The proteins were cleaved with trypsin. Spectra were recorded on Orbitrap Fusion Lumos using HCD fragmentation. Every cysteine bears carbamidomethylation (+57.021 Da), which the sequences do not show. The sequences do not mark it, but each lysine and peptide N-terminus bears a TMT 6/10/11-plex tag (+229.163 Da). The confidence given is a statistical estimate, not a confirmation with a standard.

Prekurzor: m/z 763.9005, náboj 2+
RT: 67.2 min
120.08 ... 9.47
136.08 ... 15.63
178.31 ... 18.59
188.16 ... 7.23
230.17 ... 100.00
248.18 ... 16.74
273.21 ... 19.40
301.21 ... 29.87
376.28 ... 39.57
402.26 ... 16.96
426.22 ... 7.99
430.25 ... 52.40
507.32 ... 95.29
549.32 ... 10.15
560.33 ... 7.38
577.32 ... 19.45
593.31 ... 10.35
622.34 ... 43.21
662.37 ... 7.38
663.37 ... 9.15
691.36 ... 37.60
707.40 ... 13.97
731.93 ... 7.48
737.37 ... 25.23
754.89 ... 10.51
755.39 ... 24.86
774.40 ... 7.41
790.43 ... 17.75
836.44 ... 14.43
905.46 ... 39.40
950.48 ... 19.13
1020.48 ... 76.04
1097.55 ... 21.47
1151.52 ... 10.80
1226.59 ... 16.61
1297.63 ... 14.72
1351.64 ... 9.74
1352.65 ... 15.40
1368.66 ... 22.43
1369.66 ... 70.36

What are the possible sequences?
- AEFNVDDMK (99%)

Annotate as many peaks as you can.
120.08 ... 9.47 [immonium F]
136.08 ... 15.63 [none]
178.31 ... 18.59 [none]
188.16 ... 7.23 [none]
230.17 ... 100.00 [intact tag]
248.18 ... 16.74 [none]
273.21 ... 19.40 [a(1)]
301.21 ... 29.87 [b(1)]
376.28 ... 39.57 [y(1)]
402.26 ... 16.96 [a(2)]
426.22 ... 7.99 [none]
430.25 ... 52.40 [b(2)]
507.32 ... 95.29 [y(2)]
549.32 ... 10.15 [a(3)]
560.33 ... 7.38 [none]
577.32 ... 19.45 [b(3)]
593.31 ... 10.35 [none]
622.34 ... 43.21 [y(3)]
662.37 ... 7.38 [none]
663.37 ... 9.15 [a(4)]
691.36 ... 37.60 [b(4)]
707.40 ... 13.97 [none]
731.93 ... 7.48 [none]
737.37 ... 25.23 [y(4)]
754.89 ... 10.51 [parent-18^2]
755.39 ... 24.86 [parent-17^2]
774.40 ... 7.41 [none]
790.43 ... 17.75 [b(5)]
836.44 ... 14.43 [y(5)]
905.46 ... 39.40 [b(6)]
950.48 ... 19.13 [y(6)]
1020.48 ... 76.04 [b(7)]
1097.55 ... 21.47 [y(7)]
1151.52 ... 10.80 [b(8)]
1226.59 ... 16.61 [y(8)]
1297.63 ... 14.72 [none]
1351.64 ... 9.74 [none]
1352.65 ... 15.40 [none]
1368.66 ... 22.43 [none]
1369.66 ... 70.36 [none]